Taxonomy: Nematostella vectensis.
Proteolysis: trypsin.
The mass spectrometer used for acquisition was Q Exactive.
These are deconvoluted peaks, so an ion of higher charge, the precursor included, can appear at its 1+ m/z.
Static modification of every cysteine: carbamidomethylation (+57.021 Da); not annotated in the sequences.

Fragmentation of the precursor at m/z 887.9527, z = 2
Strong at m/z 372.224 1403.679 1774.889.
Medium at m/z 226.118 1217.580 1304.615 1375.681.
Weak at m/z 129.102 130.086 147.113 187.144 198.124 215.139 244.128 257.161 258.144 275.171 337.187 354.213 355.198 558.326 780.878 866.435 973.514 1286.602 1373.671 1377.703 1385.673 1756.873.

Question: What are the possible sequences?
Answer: TITSLWRDEDSVPQK [firm]

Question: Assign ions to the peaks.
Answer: y1 (147.113); y2 (275.171); y3 (372.224); y5 (558.326); b2 (215.139); b8 (973.514); b10 (1217.580); b11 (1304.615); b12 (1403.679); y1-H2O (129.102); y1-NH3 (130.086); y2-H2O (257.161); y2-NH3 (258.144); y3-H2O (354.213); y3-NH3 (355.198); b11-H2O (1286.602); b12-H2O (1385.673); a2 (187.144); a12 (1375.681); parent (1774.889); PQ-CO internal (198.124); PQ internal (226.118)

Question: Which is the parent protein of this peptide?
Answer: methylmalonate-semialdehyde dehydrogenase (CoA acylating) (NEMVEDRAFT_v1g177644, A7RGP1), residues 507 to 521.

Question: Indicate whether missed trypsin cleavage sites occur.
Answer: Count: 1. Location: after R7.

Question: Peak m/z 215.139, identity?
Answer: That's b2 at m/z 215.139, in other words the first 2 residues (TI), charge 1+.

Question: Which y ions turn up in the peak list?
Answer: y1, y2, y3 and y5.